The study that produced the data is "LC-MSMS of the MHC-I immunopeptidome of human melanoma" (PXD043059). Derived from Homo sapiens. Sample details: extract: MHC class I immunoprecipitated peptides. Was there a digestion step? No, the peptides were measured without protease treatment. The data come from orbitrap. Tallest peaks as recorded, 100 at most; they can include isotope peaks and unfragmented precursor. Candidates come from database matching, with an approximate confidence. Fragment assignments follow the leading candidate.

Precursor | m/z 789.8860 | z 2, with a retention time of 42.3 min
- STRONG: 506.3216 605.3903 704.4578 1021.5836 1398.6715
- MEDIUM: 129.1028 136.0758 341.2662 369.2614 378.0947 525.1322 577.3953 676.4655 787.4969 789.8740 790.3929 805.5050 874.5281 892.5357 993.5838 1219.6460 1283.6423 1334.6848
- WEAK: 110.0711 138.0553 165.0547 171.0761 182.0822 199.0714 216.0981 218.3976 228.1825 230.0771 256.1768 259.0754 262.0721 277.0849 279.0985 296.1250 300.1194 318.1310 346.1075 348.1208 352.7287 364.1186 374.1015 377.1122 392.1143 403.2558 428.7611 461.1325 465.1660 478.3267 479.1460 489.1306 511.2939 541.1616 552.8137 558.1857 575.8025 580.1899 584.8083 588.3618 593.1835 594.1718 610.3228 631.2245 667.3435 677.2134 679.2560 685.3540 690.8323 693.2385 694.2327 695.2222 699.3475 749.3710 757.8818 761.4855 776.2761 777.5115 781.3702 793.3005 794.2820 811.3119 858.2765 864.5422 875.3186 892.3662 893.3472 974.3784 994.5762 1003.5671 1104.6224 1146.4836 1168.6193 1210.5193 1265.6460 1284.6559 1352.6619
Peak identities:
- y1 +Y, 182.0822
- y2 +N, 296.1250
- y4 +M(ox)D, 558.1857
- y7 +TSE, 875.3186
- y8 +V, 974.3784
- y10 +HV, 1210.5193
- b2 +RV, 256.1768
- b3 +I, 369.2614
- b4 +H, 506.3216
- b5 +V, 605.3903
- b6 +V, 704.4578
- b6^2+, 352.7287
- b7 +T, 805.5050
- b7^2+, 403.2558
- b8 +S, 892.5357
- b9 +E, 1021.5836
- b9^2+, 511.2939
- b10 +M(ox), 1168.6193
- b10^2+, 584.8083
- b11 +D, 1283.6423
- b12^2+ +N, 699.3475
- y2-NH3, 279.0985
- y4-NH3, 541.1616
- y7-CH4SO, 811.3119
- y7-NH3, 858.2765
- b5-NH3, 588.3618
- b7-H2O, 787.4969
- b8-H2O, 874.5281
- b9-H2O, 1003.5671
- b10-CH4SO, 1104.6224
- b10-H2O^2+, 575.8025
- b11-CH4SO, 1219.6460
- b11-H2O, 1265.6460
- b12-NH3^2+, 690.8323
- a2, 228.1825
- a3, 341.2662
- a4, 478.3267
- a5, 577.3953
- a6, 676.4655
- a7, 777.5115
- a8, 864.5422
- a9, 993.5838
- parent-CH4SO^2+, 757.8818
- parent-NH3^2+, 781.3702
- internal-DN, 230.0771
- internal-EM(ox)-H2O, 259.0754
- internal-EM(ox), 277.0849
- internal-TSE-H2O, 300.1194
- internal-TSE, 318.1310
- internal-SEM(ox)-H2O, 346.1075
- internal-SEM(ox), 364.1186
- internal-EM(ox)D-H2O, 374.1015
- internal-M(ox)DN, 377.1122
- internal-EM(ox)D, 392.1143
- internal-TSEM(ox), 465.1660
- internal-SEM(ox)D, 479.1460
- immonium H, 110.0711
- immonium Y, 136.0758
- b11 isotope, 1284.6559
Sequence: RVIHVVTSEM(ox)DNY
Conf.: 99%
Modifications: oxidation on M10
Molecular formula: C67H107N19O23S
Mass error: +4.2 ppm
Bond coverage: 11 of 12
Taxon: Homo sapiens
Stretches of unproven order: R1-V2